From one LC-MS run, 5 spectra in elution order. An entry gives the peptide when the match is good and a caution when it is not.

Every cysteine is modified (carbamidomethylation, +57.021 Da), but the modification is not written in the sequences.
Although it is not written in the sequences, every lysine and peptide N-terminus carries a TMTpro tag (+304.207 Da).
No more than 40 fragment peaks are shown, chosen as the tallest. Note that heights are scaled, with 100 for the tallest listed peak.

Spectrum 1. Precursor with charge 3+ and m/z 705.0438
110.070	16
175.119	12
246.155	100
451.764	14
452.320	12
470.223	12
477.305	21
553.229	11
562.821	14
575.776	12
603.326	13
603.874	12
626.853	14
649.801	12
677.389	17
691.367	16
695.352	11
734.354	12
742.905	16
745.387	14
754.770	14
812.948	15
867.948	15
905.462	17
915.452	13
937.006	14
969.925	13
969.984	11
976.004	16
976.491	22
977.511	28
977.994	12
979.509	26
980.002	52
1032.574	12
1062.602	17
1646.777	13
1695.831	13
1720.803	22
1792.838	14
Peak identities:
* 246.155 = y2+
* 812.948 = b8++
* 626.853 = b5++
* 562.821 = b4++
* 175.119 = y1+
Possible identities:
#1 KEEEQQMLQDAR (70%)

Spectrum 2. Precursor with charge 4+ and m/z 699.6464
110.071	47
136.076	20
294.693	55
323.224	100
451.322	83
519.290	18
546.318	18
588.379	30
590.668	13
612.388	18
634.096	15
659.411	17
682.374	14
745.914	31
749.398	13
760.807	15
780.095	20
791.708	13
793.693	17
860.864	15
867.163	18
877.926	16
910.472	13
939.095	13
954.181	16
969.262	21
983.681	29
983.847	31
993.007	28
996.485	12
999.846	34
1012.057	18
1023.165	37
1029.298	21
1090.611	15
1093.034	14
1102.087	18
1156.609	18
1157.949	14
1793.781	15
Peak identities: nothing assigned
Possible identities: no peptide assigned

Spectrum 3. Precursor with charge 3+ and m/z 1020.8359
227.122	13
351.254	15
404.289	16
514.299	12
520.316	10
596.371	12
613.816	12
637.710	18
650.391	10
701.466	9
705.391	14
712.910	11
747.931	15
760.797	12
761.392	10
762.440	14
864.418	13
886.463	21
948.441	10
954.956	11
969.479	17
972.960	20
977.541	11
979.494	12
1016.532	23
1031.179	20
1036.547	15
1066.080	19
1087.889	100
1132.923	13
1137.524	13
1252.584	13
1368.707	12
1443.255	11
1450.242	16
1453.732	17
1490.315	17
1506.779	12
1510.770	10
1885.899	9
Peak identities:
* 1137.524 = b7+
* 864.418 = b5+
* 1252.584 = b8+
* 613.816 = y8++
* 1510.770 = y11+
Possible identities:
#1 ENGVCCLDQGINGLPEFEEGSK (60%)

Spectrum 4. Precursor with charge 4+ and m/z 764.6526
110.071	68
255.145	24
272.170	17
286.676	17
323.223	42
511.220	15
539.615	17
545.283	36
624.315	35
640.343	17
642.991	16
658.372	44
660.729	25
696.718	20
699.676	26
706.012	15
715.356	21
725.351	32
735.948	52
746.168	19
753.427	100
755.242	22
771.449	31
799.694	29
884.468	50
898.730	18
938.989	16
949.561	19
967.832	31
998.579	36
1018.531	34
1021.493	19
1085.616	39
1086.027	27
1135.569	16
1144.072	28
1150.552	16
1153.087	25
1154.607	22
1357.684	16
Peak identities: nothing assigned
Possible identities: no peptide assigned

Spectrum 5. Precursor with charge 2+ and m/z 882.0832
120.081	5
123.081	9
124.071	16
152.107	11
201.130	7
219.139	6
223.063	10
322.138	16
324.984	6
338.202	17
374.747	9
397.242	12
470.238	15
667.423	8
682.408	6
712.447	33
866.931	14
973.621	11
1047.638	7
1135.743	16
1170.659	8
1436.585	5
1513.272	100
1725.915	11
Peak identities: nothing assigned
Possible identities: none found

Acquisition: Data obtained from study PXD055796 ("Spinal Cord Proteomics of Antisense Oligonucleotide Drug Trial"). The biological material was derived from Homo sapiens. Protease used: trypsin. The spectra come from Orbitrap Astral, and fragmentation was by HCD.